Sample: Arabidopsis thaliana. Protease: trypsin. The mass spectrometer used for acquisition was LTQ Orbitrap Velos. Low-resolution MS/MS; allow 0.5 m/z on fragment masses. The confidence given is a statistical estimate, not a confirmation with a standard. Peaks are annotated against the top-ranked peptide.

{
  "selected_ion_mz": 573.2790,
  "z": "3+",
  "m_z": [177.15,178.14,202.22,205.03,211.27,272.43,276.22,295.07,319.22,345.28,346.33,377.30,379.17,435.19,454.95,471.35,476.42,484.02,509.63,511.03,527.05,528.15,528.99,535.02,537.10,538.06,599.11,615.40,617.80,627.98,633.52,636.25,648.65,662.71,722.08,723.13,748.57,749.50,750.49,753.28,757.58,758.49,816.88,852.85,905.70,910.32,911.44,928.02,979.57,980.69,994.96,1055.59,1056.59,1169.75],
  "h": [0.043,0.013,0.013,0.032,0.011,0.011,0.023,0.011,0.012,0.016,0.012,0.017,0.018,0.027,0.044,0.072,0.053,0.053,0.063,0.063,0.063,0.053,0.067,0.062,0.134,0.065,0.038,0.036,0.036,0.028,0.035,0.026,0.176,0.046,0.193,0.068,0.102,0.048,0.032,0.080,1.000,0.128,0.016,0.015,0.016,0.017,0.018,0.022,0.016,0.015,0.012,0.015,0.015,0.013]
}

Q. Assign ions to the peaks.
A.
m/z 177.15: a(2)
m/z 205.03: b(2)
m/z 276.22: b(3)
m/z 476.42: b(8)-H2O++
m/z 528.99: b(9)++
m/z 599.11: y(10)++
m/z 648.65: y(11)++
m/z 722.08: y(12)++
m/z 748.57: y(13)-H2O++
m/z 757.58: y(13)++

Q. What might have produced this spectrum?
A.
#1 GFAFVHFYSVEDATK: very strong, 99%

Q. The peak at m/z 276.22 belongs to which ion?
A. The ion at m/z 276.22 is b(3), corresponding to the first 3 residues (GFA), charge 1+.